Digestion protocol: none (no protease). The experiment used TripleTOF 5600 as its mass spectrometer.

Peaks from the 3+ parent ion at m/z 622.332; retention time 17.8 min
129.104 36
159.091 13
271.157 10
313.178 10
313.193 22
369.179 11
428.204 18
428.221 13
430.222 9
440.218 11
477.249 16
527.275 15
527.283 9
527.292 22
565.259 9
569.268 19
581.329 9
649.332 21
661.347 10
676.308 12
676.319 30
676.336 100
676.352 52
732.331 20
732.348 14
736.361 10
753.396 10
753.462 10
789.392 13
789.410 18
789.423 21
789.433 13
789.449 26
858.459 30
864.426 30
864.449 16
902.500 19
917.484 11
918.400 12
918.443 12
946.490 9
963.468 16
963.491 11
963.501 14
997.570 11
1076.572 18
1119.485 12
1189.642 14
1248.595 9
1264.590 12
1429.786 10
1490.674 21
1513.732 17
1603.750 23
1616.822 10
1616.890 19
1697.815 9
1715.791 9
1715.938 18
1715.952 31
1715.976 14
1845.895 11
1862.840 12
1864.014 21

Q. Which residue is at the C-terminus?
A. Residue: methionine (M).

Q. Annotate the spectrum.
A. 676.336: y_6, 789.423: y_7 +L, 902.500: y_8 +L, 477.249: b_5, 649.332: b_7 +AT, 736.361: b_8 +S, 864.426: b_9 +Q, 963.491: b_10 +V, 1076.572: b_11 +L, 1189.642: b_12 +L, 1616.890: b_16, 1715.938: b_17 +V, 858.459: b_17++, 946.490: b_10-NH3, 313.193: internal PSK, 428.221: internal PSKD, 527.283: internal PSKDV

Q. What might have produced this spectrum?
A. {"GGKYAATSQVLLPSKDVM": "firm"}

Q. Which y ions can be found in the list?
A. y6, y7 and y8.

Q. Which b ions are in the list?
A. b5, b7, b8, b9, b10, b11, b12, b16 and b17.